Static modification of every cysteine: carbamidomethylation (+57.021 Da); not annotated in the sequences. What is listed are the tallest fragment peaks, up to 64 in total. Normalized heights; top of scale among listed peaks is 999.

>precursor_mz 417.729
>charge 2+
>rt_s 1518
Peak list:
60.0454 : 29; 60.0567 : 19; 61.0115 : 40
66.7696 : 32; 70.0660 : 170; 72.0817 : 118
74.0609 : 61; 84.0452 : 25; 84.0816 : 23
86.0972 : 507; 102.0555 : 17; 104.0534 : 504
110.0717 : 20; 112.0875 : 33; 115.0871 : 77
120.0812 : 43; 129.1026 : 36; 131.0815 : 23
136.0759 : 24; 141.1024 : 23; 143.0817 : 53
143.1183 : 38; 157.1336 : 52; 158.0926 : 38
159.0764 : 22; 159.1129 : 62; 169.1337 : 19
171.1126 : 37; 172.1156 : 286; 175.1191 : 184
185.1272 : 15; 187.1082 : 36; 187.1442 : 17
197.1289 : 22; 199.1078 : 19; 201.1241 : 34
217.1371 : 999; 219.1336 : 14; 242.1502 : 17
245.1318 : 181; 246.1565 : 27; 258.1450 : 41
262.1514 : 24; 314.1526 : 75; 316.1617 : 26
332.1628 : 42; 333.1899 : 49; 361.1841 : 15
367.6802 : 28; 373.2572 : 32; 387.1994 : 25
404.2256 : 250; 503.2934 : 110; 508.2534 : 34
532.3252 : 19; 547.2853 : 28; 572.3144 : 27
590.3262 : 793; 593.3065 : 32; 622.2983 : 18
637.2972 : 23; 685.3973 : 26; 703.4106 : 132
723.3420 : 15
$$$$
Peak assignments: 60.05 S immonium, 72.08 V immonium, 86.10 L/I immonium, 104.05 M immonium, 112.09 R-NH3 immonium, 115.09 int(AA-CO), 131.08 int(AS-CO), 143.08 int(AA), 143.12 int(VA-CO), 158.09 y1-NH3, 159.08 int(AS), 159.11 int(SV-CO), 171.11 int(VA), 175.12 y1, 187.11 int(SV), 201.12 int(LS), 217.14 a2, 242.15 int(VAA), 245.13 b2, 258.15 int(SVA), 262.15 y2, 314.15 b3-H2O, 316.16 y3-NH3, 332.16 b3, 333.19 y3, 387.20 y4-NH3, 404.23 y4, 503.29 y5, 572.31 y6-H2O, 590.33 y6, 685.40 y7-H2O, 703.41 y7
Best match: MLSVAASR
Reliability: very strong
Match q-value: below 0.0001; From protein: N5-carboxyaminoimidazole ribonucleotide synthase (purK, A1B449); Protein's organism: Paracoccus denitrificans; Measured neutral mass: 833.443 Da

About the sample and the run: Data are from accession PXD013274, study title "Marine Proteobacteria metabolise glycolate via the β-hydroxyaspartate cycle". Derived from Paracoccus denitrificans PD1222. The study asks how marine Proteobacteria assimilate glyoxylate derived from glycolate, and proposes the β-hydroxyaspartate cycle. The proteome of Paracoccus denitrificans grown on glycolate was compared with growth on succinate, with four replicate cultures per carbon source. The digestion used trypsin. Source instrument: Q Exactive.